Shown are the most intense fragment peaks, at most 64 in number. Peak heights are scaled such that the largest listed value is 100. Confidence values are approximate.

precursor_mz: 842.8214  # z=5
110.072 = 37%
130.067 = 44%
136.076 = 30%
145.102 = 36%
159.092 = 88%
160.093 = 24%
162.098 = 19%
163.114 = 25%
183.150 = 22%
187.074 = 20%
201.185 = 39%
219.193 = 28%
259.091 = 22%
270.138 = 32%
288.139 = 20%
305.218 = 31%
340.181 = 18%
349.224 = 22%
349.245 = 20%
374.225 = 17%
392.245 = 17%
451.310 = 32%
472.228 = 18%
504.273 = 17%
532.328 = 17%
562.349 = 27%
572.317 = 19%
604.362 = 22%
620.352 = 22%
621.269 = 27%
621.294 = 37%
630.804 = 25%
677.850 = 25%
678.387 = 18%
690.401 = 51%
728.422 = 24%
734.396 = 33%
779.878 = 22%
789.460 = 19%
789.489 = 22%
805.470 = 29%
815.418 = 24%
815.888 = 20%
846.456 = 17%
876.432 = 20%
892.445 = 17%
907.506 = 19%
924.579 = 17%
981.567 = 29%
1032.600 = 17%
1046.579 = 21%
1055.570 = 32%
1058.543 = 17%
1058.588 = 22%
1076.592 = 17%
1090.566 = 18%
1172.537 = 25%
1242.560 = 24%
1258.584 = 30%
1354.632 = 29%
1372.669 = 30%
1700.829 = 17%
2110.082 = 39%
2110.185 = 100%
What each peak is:
| m/z | ion |
|---|---|
| 504.27 | y4 |
| 876.43 | y8 |
| 1090.57 | y10 +LT |
| 2110.19 | y20 |
| 1055.57 | y20²⁺ |
| 392.25 | b1 +[iTRAQ8plex]-S |
| 620.35 | b3 +VE |
| 734.40 | b4 +N |
| 1172.54 | b8 |
| 1372.67 | b10 +SI |
| 779.88 | b11²⁺ +W |
| 815.42 | b12²⁺ +A |
| 1700.83 | b13 +A |
| 1046.58 | y20-H2O²⁺ |
| 1242.56 | b9-NH3 |
| 621.29 | b9-H2O²⁺ |
| 1354.63 | b10-H2O |
| 677.85 | b10-H2O²⁺ |
| 892.45 | b14-H2O²⁺ |
| 110.07 | H immonium |
| 159.09 | W immonium |
| 160.09 | W immonium 13C |
Plausible peptides:
1. [iTRAQ8plex]-SVENAHDDSIWAATWLPSTASRPPLLLTGSLDETVR (90%)
Mass error: -22.4 ppm; Bonds covered: 12 of 35; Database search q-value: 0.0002

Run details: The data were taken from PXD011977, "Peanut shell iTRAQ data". This one is from Arachis hypogaea. Sample conditions: run type: fraction series; material: shell; extract: high-pH reversed-phase peptide fraction; itraq channels: mixed treatment conditions. Proteolysis was carried out with trypsin. Spectrometer: TripleTOF 5600.